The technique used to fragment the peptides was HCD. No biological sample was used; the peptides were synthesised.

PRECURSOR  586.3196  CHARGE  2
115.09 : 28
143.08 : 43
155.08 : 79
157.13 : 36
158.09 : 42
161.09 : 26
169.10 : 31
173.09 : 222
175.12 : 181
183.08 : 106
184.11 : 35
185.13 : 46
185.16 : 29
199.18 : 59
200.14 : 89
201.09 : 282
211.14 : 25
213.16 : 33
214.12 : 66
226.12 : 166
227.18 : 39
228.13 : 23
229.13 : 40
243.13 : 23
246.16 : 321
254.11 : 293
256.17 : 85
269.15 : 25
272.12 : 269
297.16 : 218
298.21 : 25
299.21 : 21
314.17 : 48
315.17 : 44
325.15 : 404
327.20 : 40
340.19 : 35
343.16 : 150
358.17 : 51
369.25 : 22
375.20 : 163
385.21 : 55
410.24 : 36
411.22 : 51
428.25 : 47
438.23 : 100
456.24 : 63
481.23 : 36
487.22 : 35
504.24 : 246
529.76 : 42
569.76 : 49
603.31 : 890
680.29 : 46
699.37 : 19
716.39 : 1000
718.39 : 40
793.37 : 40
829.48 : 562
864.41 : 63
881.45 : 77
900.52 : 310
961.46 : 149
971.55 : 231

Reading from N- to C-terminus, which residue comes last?
R = arginine.

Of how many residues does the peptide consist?
Number of residues: 11.

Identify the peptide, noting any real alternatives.
EAAALIVEEAR
Est. probability: 99%

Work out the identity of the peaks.
- 115.09: AA-CO internal
- 143.08: AA internal
- 157.13: AL-CO internal
- 158.09: y(1)-NH3
- 173.09: a(2)
- 175.12: y(1)
- 183.08: b(2)-H2O
- 185.13: AL internal
- 185.16: IV-CO internal
- 199.18: LI-CO internal
- 201.09: b(2)
- 213.16: IV internal
- 214.12: AAA internal
- 227.18: LI internal
- 229.13: y(2)-NH3
- 246.16: y(2)
- 254.11: b(3)-H2O
- 256.17: AAL internal
- 272.12: b(3)
- 298.21: ALI internal
- 315.17: a(4)
- 325.15: b(4)-H2O
- 327.20: AAAL internal
- 343.16: b(4)
- 369.25: AALI internal
- 375.20: y(3)
- 428.25: a(5)
- 438.23: b(5)-H2O
- 456.24: b(5)
- 487.22: y(4)-NH3
- 504.24: y(4)
- 603.31: y(5)
- 699.37: y(6)-NH3
- 716.39: y(6)
- 829.48: y(7)
- 900.52: y(8)
- 971.55: y(9)

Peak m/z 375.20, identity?
Assignment for m/z 375.20: y(3), i.e. the last 3 residues (EAR), charge 1+.